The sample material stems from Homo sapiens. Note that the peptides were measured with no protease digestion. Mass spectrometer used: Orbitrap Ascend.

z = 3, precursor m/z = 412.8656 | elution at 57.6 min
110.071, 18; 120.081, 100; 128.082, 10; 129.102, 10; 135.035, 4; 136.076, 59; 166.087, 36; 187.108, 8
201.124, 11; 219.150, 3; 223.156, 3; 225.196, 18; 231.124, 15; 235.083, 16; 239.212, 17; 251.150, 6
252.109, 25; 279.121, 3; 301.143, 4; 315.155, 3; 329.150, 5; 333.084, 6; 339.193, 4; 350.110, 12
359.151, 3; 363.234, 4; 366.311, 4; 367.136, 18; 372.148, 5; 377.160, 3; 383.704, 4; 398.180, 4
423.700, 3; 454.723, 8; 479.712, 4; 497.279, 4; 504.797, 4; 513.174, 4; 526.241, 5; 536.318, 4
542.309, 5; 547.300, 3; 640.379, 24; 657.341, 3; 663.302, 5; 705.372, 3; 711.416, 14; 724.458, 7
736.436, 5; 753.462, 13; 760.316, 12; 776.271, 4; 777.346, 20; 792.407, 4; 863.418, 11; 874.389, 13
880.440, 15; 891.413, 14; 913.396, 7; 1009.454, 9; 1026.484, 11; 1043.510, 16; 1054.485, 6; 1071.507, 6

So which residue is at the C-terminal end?
F, phenylalanine.

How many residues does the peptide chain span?
It has 9 residues.

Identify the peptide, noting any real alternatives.
NHDYKHLYF
Estimated probability: 0.99

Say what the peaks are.
110.071 is imm H, 120.081 is imm F, 136.076 is imm Y, 166.087 is y1, 223.156 is internal HL-CO, 235.083 is b2-NH3, 251.150 is internal HL, 252.109 is b2, 329.150 is y2, 350.110 is b3-NH3, 367.136 is b3, 398.180 is b6²⁺, 454.723 is b7²⁺, 513.174 is b4-NH3, 542.309 is internal YKHL, 777.346 is b6-H2O, 891.413 is b7-NH3, 1043.510 is a8, 1054.485 is b8-NH3, 1071.507 is b8

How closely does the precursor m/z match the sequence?
Theoretical m/z 412.8647; mass error +2.1 ppm.

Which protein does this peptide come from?
Target of rapamycin complex 2 subunit MAPKAP1 (MAPKAP1, Q9BPZ7), residues 460 to 468.

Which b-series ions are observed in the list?
b2, b3, b6, b7 and b8.